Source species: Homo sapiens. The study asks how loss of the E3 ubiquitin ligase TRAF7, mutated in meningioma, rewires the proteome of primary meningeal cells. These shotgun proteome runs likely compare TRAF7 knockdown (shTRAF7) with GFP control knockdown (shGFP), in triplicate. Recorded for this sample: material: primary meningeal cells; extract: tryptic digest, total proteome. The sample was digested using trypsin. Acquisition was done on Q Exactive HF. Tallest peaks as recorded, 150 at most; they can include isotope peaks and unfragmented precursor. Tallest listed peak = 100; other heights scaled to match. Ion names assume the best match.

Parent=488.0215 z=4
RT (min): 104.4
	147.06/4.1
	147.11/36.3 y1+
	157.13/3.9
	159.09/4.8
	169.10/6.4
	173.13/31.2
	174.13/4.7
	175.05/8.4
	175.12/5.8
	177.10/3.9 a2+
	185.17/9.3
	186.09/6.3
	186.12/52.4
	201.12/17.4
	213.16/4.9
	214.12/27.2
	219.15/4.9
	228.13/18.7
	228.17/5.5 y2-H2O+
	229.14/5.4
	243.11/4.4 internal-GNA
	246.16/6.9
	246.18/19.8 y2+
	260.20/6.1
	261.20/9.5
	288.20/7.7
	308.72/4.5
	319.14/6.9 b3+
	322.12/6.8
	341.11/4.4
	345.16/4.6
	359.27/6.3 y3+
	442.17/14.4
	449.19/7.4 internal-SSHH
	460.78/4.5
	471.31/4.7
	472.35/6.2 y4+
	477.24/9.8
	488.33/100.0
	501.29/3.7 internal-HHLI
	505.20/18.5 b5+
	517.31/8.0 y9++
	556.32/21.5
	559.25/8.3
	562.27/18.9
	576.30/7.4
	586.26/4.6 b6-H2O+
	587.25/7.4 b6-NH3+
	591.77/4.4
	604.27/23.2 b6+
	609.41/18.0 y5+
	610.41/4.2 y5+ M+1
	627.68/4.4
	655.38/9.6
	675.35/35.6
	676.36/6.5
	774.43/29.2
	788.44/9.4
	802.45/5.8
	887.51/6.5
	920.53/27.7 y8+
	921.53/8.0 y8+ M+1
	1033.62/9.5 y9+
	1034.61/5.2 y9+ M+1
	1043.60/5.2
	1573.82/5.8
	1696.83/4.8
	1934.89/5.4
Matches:
1) FGNADVVNVLSSHHLIVK: firm
Modifications: none | Mass error: +2.0 ppm | Bond coverage: 10 of 17 | Protein match: Ankyrin repeat and LEM domain-containing protein 2 (ANKLE2, Q86XL3) | Species: Homo sapiens | Neutral mass: 1948.057 Da | Residues the ladder does not order: F1-N3, A4-D5, V7-V9, S11-H13